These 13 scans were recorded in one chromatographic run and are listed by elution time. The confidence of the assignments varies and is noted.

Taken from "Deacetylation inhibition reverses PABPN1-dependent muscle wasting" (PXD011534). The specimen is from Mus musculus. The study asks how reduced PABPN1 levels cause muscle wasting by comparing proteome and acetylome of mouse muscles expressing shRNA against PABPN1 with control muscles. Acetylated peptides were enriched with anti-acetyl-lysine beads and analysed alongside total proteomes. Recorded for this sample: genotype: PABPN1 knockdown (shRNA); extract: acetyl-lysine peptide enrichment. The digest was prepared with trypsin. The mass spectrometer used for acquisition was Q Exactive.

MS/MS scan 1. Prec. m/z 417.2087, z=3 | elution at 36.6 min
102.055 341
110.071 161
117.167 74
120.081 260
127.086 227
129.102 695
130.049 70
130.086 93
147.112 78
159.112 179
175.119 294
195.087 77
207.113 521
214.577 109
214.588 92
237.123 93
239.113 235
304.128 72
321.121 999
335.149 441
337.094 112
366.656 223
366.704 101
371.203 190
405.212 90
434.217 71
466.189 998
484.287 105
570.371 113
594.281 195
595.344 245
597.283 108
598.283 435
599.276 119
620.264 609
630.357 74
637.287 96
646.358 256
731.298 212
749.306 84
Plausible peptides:
  AKGNLEK[Acetyl]MC[Carbamidomethyl]R selected as M+1	0.70
Matched peaks:
* 102.06 = Imm-E
* 120.08 = b3-H2O 2+
* 175.12 = y1
* 335.15 = y2
* 371.20 = b4
* 466.19 = y3
* 484.29 = b5

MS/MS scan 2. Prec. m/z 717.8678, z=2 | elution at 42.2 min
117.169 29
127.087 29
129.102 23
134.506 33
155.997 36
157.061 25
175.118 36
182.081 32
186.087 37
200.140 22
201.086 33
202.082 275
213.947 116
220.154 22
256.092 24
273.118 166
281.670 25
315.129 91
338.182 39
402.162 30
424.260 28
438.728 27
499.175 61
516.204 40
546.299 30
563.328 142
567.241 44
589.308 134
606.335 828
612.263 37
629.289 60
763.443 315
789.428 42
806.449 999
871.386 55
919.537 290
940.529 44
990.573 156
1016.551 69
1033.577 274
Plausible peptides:
  SNAENISIPK[Carbamyl]YR	0.90
Matched peaks:
* 175.12 = y1
* 186.09 = internal NA
* 201.09 = internal AE
* 202.08 = b2
* 256.09 = b3-NH3
* 273.12 = b3
* 315.13 = internal NAE
* 338.18 = y2
* 402.16 = b4
* 499.18 = b5-NH3
* 516.20 = b5
* 589.31 = y4-NH3
* 606.34 = y4
* 612.26 = b6-NH3
* 629.29 = b6
* 789.43 = y6-NH3
* 806.45 = y6
* 919.54 = y7
* 1016.55 = y8-NH3
* 1033.58 = y8

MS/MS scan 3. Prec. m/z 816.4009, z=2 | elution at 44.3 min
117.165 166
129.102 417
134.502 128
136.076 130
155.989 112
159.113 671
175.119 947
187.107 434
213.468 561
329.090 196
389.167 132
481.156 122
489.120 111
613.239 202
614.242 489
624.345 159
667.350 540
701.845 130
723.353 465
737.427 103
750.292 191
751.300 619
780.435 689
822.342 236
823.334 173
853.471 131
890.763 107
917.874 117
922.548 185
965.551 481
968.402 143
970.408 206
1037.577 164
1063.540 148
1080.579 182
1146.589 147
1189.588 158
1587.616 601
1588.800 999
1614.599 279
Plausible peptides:
  SVSDYDGKLSSFK[Carbamyl]R	0.80
  SVSDYDGK[Carbamyl]LSSFKR	0.05
Localization is not certain.
Matched peaks, taking the likeliest candidate:
* 136.08 = Imm-Y
* 159.11 = a2
* 175.12 = y1
* 187.11 = b2
* 389.17 = b4
* 481.16 = internal SDYD
* 667.35 = y5
* 723.35 = y12 2+
* 780.44 = y6
* 965.55 = y8
* 1080.58 = y9

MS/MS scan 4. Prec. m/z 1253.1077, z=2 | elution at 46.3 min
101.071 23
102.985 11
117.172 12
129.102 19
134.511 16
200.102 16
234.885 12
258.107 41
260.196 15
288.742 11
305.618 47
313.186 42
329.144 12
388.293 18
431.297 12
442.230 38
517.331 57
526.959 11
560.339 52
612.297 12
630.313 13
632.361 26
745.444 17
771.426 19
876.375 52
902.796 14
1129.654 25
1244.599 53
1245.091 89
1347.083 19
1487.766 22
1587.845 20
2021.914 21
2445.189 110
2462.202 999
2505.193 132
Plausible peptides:
  LAQESTMDVENDK[Acetyl]QQLDEKLK selected as M+1	0.80
  LAQESTMDVEN[Deamidated]DK[Acetyl]QQLDEKLK	0.05
A deamidated peptide is hard to tell from a heavier isotope of the unmodified one.
Matched peaks, taking the likeliest candidate:
* 101.07 = Imm-Q
* 129.10 = y1-H2O
* 260.20 = y2
* 313.19 = b3
* 388.29 = y3
* 442.23 = b4
* 517.33 = y4
* 612.30 = b6-H2O
* 630.31 = b6
* 632.36 = y5
* 745.44 = y6
* 876.38 = b8

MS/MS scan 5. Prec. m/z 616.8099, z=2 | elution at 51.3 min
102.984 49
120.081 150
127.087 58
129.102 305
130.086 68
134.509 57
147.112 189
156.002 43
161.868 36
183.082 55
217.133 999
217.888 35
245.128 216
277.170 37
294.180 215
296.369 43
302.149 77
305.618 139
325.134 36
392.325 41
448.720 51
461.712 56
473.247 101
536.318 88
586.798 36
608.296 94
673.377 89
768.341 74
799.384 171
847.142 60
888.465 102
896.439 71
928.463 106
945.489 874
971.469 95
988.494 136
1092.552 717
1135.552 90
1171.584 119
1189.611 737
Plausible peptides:
  [Acetyl]-PFGNTHNKFK selected as M+1	0.45
  PFGNTHN[Deamidated]K[Acetyl]FK	0.15
  PFGN[Deamidated]THNK[Acetyl]FK	0.05
Matched peaks, taking the likeliest candidate:
* 120.08 = Imm-F
* 129.10 = y1-H2O
* 130.09 = y1-NH3
* 147.11 = y1
* 294.18 = y2
* 473.25 = y8 2+
* 536.32 = y4
* 673.38 = y5
* 888.47 = y7
* 928.46 = y8-NH3
* 945.49 = y8
* 1092.55 = y9

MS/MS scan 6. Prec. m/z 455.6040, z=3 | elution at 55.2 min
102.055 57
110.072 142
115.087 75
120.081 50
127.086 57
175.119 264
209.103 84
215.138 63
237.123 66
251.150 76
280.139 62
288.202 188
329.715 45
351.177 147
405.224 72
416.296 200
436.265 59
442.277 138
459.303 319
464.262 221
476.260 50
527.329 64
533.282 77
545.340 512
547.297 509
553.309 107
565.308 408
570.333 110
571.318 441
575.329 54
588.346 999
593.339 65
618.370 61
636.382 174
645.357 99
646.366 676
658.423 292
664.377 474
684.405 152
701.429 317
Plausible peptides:
  AAAHLTVIEK[Carbamyl]LR	0.90
Matched peaks:
* 102.06 = Imm-E
* 110.07 = Imm-H
* 115.09 = a2
* 175.12 = y1
* 209.10 = internal AH
* 215.14 = internal LT
* 251.15 = internal HL
* 280.14 = internal AAH
* 288.20 = y2
* 351.18 = b4
* 436.27 = a5
* 442.28 = y3-NH3
* 459.30 = y3
* 464.26 = b5
* 547.30 = b6-H2O
* 565.31 = b6
* 570.33 = y4-H2O
* 571.32 = y4-NH3
* 588.35 = y4
* 636.38 = a7
* 646.37 = b7-H2O
* 664.38 = b7
* 684.41 = y5-NH3
* 701.43 = y5

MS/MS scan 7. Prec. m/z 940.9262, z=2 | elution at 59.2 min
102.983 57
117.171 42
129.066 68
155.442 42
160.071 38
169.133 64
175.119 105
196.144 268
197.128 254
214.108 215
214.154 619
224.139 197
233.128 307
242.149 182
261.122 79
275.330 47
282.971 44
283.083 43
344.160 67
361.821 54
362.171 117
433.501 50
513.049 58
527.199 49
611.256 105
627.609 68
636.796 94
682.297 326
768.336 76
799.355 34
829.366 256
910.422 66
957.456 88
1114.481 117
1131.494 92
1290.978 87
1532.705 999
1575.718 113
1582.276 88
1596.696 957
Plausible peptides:
  QIPYTM[Oxidation]MK[Acetyl]FAC[Carbamidomethyl]FER selected as M+1	0.45
  QIPYTMM[Oxidation]K[Acetyl]FAC[Carbamidomethyl]FER selected as M+1	0.35
Localization is not certain.
Matched peaks, taking the likeliest candidate:
* 175.12 = y1
* 214.15 = a2
* 224.14 = b2-H2O
* 242.15 = b2
* 344.16 = internal PYT-H2O
* 362.17 = internal PYT
* 611.26 = y4
* 682.30 = y5
* 829.37 = y6

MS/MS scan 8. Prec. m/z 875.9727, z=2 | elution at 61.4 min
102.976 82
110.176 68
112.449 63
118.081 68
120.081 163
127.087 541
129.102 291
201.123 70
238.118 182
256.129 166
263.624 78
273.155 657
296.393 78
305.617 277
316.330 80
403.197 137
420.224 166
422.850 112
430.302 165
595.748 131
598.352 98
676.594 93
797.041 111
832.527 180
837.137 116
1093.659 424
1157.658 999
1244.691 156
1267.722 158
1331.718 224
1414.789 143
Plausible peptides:
  TK[Acetyl]FSSPVDM[Oxidation]LGVVLAK selected as M+1	0.80
  TK[Acetyl]FSSP[Oxidation]VDMLGVVLAK selected as M+1	0.10
Localization is not certain.
Matched peaks, taking the likeliest candidate:
* 120.08 = Imm-F
* 129.10 = y1-H2O
* 201.12 = y2-NH3
* 430.30 = y4
* 1093.66 = y11-CH4SO
* 1157.66 = y11
* 1244.69 = y12
* 1267.72 = y13-CH4SO
* 1331.72 = y13
* 1414.79 = y14-CH4SO

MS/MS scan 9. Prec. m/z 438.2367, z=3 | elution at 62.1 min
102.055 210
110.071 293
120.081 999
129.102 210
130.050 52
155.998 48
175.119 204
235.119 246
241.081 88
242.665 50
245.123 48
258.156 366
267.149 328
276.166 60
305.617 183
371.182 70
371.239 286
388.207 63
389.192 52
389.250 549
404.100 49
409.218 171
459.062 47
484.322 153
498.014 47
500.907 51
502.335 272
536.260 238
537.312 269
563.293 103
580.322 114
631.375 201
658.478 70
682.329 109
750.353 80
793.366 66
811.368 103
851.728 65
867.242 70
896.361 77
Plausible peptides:
  HPK[Acetyl]FEEILTR selected as M+1	0.90
Matched peaks:
* 102.06 = Imm-E
* 110.07 = Imm-H
* 120.08 = Imm-F
* 175.12 = y1
* 235.12 = b2
* 242.67 = y4-H2O 2+
* 258.16 = y2-H2O
* 276.17 = y2
* 371.24 = y3-H2O
* 389.25 = y3
* 484.32 = y4-H2O
* 502.34 = y4
* 631.38 = y5

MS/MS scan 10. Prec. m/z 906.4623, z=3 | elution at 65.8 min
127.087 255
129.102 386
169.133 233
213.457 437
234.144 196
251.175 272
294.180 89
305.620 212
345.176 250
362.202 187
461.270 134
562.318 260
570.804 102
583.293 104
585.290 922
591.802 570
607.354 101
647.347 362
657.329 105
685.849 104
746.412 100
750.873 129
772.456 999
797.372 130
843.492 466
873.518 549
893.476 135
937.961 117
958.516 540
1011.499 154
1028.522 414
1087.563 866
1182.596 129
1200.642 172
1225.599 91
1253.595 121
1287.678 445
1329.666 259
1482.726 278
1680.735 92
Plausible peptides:
  YRQHPDTLK[Carbamyl]FTSIEDAPITVQSK	0.90
Matched peaks:
* 129.10 = y1-H2O
* 234.14 = y2
* 345.18 = y3-NH3
* 362.20 = y3
* 461.27 = y4
* 562.32 = y5
* 583.29 = b9-NH3 2+
* 585.29 = b4
* 591.80 = b9 2+
* 772.46 = y7
* 797.37 = b6
* 843.49 = y8
* 937.96 = b15 2+
* 958.52 = y9
* 1011.50 = b8
* 1087.56 = y10
* 1182.60 = b9
* 1200.64 = y11
* 1287.68 = y12
* 1329.67 = b10

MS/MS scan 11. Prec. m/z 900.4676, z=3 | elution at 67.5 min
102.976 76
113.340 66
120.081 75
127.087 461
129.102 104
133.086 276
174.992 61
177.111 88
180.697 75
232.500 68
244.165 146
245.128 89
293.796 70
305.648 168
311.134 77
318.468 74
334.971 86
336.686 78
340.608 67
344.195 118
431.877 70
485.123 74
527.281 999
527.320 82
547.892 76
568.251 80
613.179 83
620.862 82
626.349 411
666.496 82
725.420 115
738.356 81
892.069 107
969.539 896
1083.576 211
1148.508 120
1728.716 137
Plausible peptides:
  YGVGEPLESESLIAK[Acetyl]NPFVVPDAPK selected as M+1	0.90
Matched peaks:
* 120.08 = Imm-F
* 129.10 = y1-H2O
* 244.17 = y2
* 245.13 = internal PF
* 344.20 = internal PFV
* 527.28 = y5
* 626.35 = y6
* 725.42 = y7
* 969.54 = y9
* 1083.58 = y10
* 1148.51 = b11

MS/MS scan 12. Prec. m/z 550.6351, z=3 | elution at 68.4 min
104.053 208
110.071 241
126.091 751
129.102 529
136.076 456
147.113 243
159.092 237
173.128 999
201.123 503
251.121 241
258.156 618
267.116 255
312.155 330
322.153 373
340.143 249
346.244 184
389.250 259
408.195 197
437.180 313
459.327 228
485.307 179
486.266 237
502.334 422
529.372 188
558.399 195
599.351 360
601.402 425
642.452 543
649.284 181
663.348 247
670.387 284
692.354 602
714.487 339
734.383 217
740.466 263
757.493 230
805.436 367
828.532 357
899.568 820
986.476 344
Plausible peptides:
  YSSPVDMLGVVLAK[Carbamyl]K	0.40
Matched peaks:
* 104.05 = Imm-M
* 129.10 = y1-H2O
* 136.08 = Imm-Y
* 147.11 = y1
* 312.16 = internal PVD
* 389.25 = y3
* 485.31 = y4-NH3
* 502.33 = y4
* 599.35 = y11-H2O 2+
* 601.40 = y5
* 649.28 = b6
* 740.47 = y7-NH3
* 757.49 = y7

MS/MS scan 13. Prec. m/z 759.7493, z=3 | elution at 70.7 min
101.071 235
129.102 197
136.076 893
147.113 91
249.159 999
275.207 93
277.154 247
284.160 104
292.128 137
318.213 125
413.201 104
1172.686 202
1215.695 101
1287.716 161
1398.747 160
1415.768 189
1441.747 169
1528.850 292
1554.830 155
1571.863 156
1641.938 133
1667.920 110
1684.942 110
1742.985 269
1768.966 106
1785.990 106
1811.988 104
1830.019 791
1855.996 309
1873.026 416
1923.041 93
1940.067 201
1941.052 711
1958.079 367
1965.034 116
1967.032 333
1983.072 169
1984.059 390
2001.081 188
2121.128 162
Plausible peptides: unassigned